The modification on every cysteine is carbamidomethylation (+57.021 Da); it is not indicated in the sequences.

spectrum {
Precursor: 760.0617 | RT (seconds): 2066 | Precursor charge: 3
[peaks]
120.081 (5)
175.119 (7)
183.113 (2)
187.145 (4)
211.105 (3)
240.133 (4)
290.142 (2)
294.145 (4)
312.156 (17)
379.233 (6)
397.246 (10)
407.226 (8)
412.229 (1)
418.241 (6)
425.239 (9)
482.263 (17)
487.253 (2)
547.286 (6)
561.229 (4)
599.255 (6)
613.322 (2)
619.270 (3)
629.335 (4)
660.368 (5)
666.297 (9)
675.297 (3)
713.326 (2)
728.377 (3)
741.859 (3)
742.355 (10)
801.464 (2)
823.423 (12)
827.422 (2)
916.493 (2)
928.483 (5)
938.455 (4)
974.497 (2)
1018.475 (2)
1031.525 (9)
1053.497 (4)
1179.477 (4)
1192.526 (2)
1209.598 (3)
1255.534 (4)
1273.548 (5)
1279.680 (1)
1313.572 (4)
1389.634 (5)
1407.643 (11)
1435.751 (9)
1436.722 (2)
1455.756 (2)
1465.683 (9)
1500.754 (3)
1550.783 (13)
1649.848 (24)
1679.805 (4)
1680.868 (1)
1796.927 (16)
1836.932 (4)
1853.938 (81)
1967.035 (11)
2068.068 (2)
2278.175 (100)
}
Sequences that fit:
  (pyro)-QVTLGFVDLLRDDYIEKDR 99%
PTMs: cyclisation to pyroglutamate on the N-terminus; Elemental formula: C102H160N26O33; Theoretical neutral mass: 2277.1641 Da; Mass error: -0.4 ppm; Share of listed intensity explained: 74%; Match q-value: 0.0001
Fragment assignments:
| m/z | ion |
|---|---|
| 2278.175 | precursor |
| 1853.938 | y15 |
| 1649.848 | y13 |
| 482.263 | b5 |
| 312.156 | b3 |
| 1796.927 | y14 |
| 1550.783 | y12 |
| 823.423 | y6 |
| 1967.035 | y16 |
| 397.246 | a4 |
| 1435.751 | y11 |
| 425.239 | b4 |
| 407.226 | b4-H2O |
| 175.119 | y1 |
| 418.241 | y3 |
| 547.286 | y4 |
| 120.081 | immonium F |
| 660.368 | y5 |
| 1053.497 | y8 |
| 938.455 | y7 |
| 629.335 | b6 |
| 1836.932 | y15-NH3 |
| 294.145 | b3-H2O |
| 728.377 | b13++ |
| 1209.598 | y9 |
| 211.105 | b2 |
| 1455.756 | b13 |
| 183.113 | a2 |
| 2068.068 | y17 |
| 290.142 | y2 |

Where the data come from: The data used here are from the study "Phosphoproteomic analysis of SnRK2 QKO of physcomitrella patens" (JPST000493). Proteolytic enzyme: trypsin. Tandem mass spectra were obtained on TripleTOF 5600.